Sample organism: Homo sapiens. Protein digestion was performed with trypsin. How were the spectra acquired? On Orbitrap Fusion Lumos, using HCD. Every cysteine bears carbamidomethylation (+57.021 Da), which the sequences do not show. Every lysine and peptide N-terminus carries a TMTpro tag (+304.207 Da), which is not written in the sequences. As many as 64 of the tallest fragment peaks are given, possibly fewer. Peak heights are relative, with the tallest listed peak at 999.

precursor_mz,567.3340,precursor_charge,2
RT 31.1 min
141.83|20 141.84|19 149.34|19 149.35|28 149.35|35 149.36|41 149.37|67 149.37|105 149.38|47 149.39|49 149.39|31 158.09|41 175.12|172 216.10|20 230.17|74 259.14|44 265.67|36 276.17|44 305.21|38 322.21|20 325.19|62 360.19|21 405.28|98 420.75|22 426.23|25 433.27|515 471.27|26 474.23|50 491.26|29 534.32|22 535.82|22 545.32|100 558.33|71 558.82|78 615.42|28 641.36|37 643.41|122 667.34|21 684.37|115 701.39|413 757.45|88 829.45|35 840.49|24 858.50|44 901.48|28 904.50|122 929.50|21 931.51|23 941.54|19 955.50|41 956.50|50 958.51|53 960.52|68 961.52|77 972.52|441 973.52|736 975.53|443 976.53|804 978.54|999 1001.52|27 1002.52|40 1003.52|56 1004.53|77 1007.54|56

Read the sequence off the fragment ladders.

The precursor at m/z 567.3340, charge 2+, has a neutral mass of 1132.653 Da.

Series: y; read from: C-terminus; start: water plus a proton (19.018):
y1 175.12: +156.10 = R
y2 276.17: +101.05 = T
y4 491.26: +215.09 = a gap (could be N + T, or Q + S, in either order)
y6 701.39: +210.13 = a gap (could be L/I + P, in either order)
Interval from the last y ion to the full peptide (MH+): 432.27 = Q with the terminal +304.21

Stepping through the b ions from the N-terminus, beginning from a proton (1.007):
b1 433.27: +432.26 = Q with the terminal +304.21
b3 643.41: +210.14 = a gap (could be L/I + P, in either order)
b4 757.45: +114.04 = N
b5 858.50: +101.05 = T
From the last b ion to the whole peptide (MH+, less water): 257.15 = a gap (could be R + T, in either order)

From these steps alone: Q[210.14]NTTR.

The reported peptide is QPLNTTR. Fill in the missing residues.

Gap 210.14 -> PL (210.137)
Whole peptide: calculated 1132.653 Da, measured 1132.653.

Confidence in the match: 99%
Peak labels:
b1 433.27
y6 701.39
y1 175.12
b3 643.41
y6-NH3 684.37
a1 405.28
b4 757.45
parent-NH3++ 558.82
parent-H2O++ 558.33
int PLN 325.19
y4-NH3 474.23
y2 276.17
y2-NH3 259.14
b5 858.50
y1-NH3 158.09
intact tag 305.21
y4 491.26
a3 615.42
int PLNT 426.23
b5-H2O 840.49
y3-NH3 360.19
b6-H2O 941.54